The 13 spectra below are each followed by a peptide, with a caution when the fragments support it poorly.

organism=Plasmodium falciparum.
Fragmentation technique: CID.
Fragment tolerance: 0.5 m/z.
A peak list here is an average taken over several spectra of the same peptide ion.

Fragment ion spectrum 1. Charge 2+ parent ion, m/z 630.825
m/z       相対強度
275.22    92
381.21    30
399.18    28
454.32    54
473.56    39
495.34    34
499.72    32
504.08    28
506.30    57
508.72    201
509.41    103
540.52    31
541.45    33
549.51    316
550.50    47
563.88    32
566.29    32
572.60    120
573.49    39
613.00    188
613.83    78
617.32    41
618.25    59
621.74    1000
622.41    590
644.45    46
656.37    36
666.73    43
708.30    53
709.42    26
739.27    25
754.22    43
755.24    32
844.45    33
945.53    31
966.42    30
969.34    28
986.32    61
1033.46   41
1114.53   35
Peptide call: EDATNLLNDKK
Confidence: 99%
Intensity explained: 41%
Labelled peaks:
275.22 → y(2)+
399.18 → b(4)-H2O+
508.72 → y(9)++
566.29 → y(10)++
617.32 → y(5)+
621.74 → parent-H2O++
739.27 → b(7)-H2O+
844.45 → y(7)+
945.53 → y(8)+
969.34 → b(9)-NH3+
986.32 → b(9)+

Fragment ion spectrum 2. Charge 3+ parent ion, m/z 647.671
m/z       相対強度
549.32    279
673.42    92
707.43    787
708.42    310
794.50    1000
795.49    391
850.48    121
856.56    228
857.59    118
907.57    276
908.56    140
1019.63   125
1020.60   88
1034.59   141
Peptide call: YKPSC(cam)TILALSASDSTVK
Confidence: 90%
Intensity explained: 84%
Labelled peaks:
549.32 → y(5)+
707.43 → y(7)+
708.42 → y(7)+ M+1
794.50 → y(8)+
795.49 → y(8)+ M+1
850.48 → b(7)+
907.57 → y(9)+
908.56 → y(9)+ M+1
1034.59 → b(9)+

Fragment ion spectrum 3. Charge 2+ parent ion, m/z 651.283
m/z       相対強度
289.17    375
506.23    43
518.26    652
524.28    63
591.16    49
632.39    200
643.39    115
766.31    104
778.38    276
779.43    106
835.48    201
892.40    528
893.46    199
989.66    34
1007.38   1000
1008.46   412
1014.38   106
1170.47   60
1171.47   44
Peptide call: MYDGGFLNDNR
Confidence: 99%
Intensity explained: 89%
Labelled peaks:
289.17 → y(2)+
506.23 → b(5)-H2O+
518.26 → y(4)+
524.28 → b(5)+
766.31 → b(7)-H2O+
778.38 → y(6)+
779.43 → y(6)+ M+1
835.48 → y(7)+
892.40 → y(8)+
893.46 → y(8)+ M+1
1007.38 → y(9)+
1008.46 → y(9)+ M+1
1170.47 → y(10)+
1171.47 → y(10)+ M+1

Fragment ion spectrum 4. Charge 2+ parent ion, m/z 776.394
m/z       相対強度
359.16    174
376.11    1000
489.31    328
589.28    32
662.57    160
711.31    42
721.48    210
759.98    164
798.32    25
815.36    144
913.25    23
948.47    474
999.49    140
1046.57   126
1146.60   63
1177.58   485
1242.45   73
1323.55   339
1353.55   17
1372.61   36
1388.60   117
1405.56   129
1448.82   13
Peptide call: NNFIDNLNAELFK
Confidence: 99%
Intensity explained: 75%
Labelled peaks:
359.16 → b(3)-NH3+
376.11 → b(3)+
489.31 → b(4)+
589.28 → y(5)-H2O+
662.57 → y(11)++
721.48 → y(6)+
948.47 → y(8)+
999.49 → b(9)-NH3+
1046.57 → y(9)-NH3+
1323.55 → y(11)+
1388.60 → b(12)-NH3+
1405.56 → b(12)+

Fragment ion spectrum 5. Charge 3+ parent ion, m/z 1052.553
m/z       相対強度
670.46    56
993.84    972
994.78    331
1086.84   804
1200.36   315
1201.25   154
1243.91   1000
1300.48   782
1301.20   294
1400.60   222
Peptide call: DIQSLLSNLSVGSAPAAAAQVTTEKPSEDKK
Confidence: 60%
Next best: another sequence or form [40%]
Labelled peaks:
670.46 → b(6)+
993.84 → y(20)++
1086.84 → y(22)++
1200.36 → y(24)++
1243.91 → y(25)++
1300.48 → y(26)++
1400.60 → y(28)++

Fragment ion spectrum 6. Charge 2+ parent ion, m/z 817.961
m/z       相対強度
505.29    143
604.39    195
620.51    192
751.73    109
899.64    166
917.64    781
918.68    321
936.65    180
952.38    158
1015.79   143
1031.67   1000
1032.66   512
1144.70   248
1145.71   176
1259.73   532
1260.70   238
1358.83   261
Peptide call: YLVDLNSPLFNVLK
Confidence: 90%
Intensity explained: 89%
Labelled peaks:
604.39 → b(5)+
620.51 → y(5)+
899.64 → y(8)-H2O+
917.64 → y(8)+
918.68 → y(8)+ M+1
1015.79 → b(9)+
1031.67 → y(9)+
1032.66 → y(9)+ M+1
1144.70 → y(10)+
1145.71 → y(10)+ M+1
1259.73 → y(11)+
1260.70 → y(11)+ M+1
1358.83 → y(12)+

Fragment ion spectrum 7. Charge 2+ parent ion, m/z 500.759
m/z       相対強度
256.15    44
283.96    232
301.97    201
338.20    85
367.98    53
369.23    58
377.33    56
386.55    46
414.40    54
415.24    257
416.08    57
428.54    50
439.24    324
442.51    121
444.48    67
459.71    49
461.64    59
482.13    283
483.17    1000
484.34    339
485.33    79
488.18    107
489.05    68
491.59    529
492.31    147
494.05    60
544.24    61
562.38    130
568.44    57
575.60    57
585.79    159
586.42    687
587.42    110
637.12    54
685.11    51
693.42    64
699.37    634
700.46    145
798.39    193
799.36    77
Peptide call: DSVLFTYR
Confidence: 99%
Intensity explained: 48%
Labelled peaks:
338.20 → y(2)+
415.24 → b(4)+
416.08 → b(4)+ M+1
439.24 → y(3)+
491.59 → parent-H2O++
544.24 → b(5)-H2O+
562.38 → b(5)+
586.42 → y(4)+
587.42 → y(4)+ M+1
699.37 → y(5)+
700.46 → y(5)+ M+1
798.39 → y(6)+
799.36 → y(6)+ M+1

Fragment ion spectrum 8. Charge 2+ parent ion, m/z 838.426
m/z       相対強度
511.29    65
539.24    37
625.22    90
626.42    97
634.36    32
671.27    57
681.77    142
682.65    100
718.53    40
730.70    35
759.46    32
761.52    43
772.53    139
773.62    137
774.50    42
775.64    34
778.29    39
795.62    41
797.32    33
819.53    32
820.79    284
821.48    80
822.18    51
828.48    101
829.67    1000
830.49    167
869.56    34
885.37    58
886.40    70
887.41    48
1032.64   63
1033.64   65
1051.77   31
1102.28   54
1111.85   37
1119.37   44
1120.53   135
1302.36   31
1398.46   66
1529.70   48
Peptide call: EALNESFLFNHLNK
Confidence: 99%
Intensity explained: 50%
Labelled peaks:
511.29 → y(4)+
539.24 → b(5)-H2O+
625.22 → y(5)+
626.42 → b(6)-H2O+
681.77 → y(11)++
772.53 → y(6)+
829.67 → parent-H2O++
885.37 → y(7)+
886.40 → b(8)-H2O+
1032.64 → y(8)+
1033.64 → b(9)-H2O+
1119.37 → y(9)+

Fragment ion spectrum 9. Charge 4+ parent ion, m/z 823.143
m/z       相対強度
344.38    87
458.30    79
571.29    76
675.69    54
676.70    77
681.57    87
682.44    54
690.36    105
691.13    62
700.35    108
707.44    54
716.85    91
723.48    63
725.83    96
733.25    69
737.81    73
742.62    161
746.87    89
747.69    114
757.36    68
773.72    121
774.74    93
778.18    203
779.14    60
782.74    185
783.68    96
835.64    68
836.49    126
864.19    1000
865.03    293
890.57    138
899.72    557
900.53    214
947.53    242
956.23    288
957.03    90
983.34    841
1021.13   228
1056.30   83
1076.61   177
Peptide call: TEIPNFNHLLSIIAGDAPEDDDDSKNSFSK
Confidence: 90%
Intensity explained: 41%
Labelled peaks:
344.38 → b(3)+
690.36 → b(12)++
746.87 → b(13)++
778.18 → y(14)++
782.74 → b(14)++
835.64 → y(15)++
864.19 → y(16)++
890.57 → y(17)-H2O++
899.72 → y(17)++
956.23 → y(18)++
1056.30 → y(20)++

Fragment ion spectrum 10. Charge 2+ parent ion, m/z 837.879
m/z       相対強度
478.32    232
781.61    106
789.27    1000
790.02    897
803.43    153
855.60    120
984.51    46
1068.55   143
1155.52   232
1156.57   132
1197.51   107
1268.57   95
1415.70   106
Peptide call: VC(cam)FLSDVC(cam)SEPAYK
Confidence: 90%
Intensity explained: 36%
Source protein: Small ribosomal subunit protein eS12 (RPS12, O97249)
Labelled peaks:
478.32 → y(4)+
803.43 → b(7)-H2O+
1068.55 → y(9)+
1155.52 → y(10)+
1156.57 → y(10)+ M+1
1197.51 → b(10)+
1268.57 → y(11)+
1415.70 → y(12)+

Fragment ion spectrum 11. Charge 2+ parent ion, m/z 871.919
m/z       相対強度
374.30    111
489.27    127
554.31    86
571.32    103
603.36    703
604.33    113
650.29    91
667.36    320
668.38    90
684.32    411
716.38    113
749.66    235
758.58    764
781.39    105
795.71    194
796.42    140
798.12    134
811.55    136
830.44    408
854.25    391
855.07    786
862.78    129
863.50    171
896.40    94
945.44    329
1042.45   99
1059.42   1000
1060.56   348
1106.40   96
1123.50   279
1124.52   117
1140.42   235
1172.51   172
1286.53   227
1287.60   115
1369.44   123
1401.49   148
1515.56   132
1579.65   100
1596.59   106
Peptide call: NINDNINDNINDNIK
Confidence: 99%
Intensity explained: 77%
Labelled peaks:
374.30 → y(3)+
489.27 → y(4)+
554.31 → b(5)-NH3+
571.32 → b(5)+
603.36 → y(5)+
604.33 → y(5)+ M+1
667.36 → b(6)-NH3+
668.38 → b(6)-NH3+ M+1
684.32 → b(6)+
716.38 → y(6)+
758.58 → y(13)++
781.39 → b(7)-NH3+
798.12 → b(7)+
830.44 → y(7)+
862.78 → parent-H2O++
896.40 → b(8)-NH3+
945.44 → y(8)+
1042.45 → y(9)-NH3+
1059.42 → y(9)+
1060.56 → y(9)+ M+1
1123.50 → b(10)-NH3+
1124.52 → b(10)-NH3+ M+1
1140.42 → b(10)+
1172.51 → y(10)+
1286.53 → y(11)+
1287.60 → y(11)+ M+1
1369.44 → b(12)+
1401.49 → y(12)+
1515.56 → y(13)+
1579.65 → b(14)-NH3+
1596.59 → b(14)+

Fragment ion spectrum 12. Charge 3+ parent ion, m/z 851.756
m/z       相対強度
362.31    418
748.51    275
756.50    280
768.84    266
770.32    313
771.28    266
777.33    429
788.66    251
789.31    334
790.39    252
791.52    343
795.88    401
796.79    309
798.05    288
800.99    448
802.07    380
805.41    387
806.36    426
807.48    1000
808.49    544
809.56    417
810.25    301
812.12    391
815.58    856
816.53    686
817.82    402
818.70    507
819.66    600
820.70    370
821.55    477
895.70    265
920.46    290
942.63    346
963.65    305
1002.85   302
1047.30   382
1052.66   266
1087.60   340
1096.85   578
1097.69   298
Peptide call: WSYEEINIADLSLVDC(cam)IAVSQK
Confidence: 60%
Next best: another sequence or form [40%]
Labelled peaks:
362.31 → y(3)+
805.41 → y(7)+
817.82 → b(14)++
920.46 → y(8)+
1047.30 → b(18)++
1096.85 → b(19)++

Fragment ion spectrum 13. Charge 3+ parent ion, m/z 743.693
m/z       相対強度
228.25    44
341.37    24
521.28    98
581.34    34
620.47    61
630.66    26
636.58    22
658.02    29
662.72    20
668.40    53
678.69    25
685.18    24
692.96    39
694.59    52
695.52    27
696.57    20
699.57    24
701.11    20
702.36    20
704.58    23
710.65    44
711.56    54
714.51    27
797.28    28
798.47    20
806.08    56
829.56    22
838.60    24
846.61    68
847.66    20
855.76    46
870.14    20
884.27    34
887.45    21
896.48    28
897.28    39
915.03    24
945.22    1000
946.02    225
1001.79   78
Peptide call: LNIPAENYPFC(cam)TIDPHEAK
Confidence: 90%
Intensity explained: 51%
Labelled peaks:
228.25 → b(2)+
341.37 → b(3)+
581.34 → y(5)+
620.47 → b(6)-H2O+
658.02 → y(11)++
896.48 → y(15)++
945.22 → y(16)++
1001.79 → y(17)++